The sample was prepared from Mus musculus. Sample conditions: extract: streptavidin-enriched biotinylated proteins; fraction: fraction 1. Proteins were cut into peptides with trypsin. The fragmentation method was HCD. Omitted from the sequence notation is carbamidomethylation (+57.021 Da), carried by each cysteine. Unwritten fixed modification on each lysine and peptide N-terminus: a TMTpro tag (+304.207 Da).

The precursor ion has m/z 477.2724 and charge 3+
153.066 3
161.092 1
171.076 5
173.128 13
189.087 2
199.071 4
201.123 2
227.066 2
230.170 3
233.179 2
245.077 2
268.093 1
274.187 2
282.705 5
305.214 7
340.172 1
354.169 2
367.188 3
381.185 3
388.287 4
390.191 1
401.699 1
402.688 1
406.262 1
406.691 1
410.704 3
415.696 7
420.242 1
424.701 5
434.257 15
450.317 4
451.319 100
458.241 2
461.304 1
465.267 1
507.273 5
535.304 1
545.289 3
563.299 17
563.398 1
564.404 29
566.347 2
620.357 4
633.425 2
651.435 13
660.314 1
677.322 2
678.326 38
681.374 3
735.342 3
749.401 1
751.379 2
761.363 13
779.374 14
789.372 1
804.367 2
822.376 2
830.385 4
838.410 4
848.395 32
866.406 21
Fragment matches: y1 451.319; y2 564.404; y2^2 282.705; y3 651.435; b1 434.257; b2 563.299; b3 678.326; b4 779.374; b5 866.406; y3-18 633.425; b2-18 545.289; b3-18 660.314; b4-18 761.363; b5-18 848.395; a1 406.262; a2 535.304; a4 751.379; a5 838.410; int(TS-28) 161.092; int(TS-18) 171.076; int(SL-28) 173.128; int(TS) 189.087; int(SL) 201.123; int(ED-18) 227.066; int(ED) 245.077; tag ion 305.214
Possible identities:
* EEDTSLK, confident
PTMs: only the fixed ones; Chemical formula: C49[13C]14H106N10[15N]4O22; Error: -0.2 ppm; Bond coverage: 6 of 6; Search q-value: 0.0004; Protein: Amino acid transporter heavy chain SLC3A2 (Slc3a2, P10852); Residues: 500-506; Taxon: Mus musculus; Residues whose order the peaks leave open: none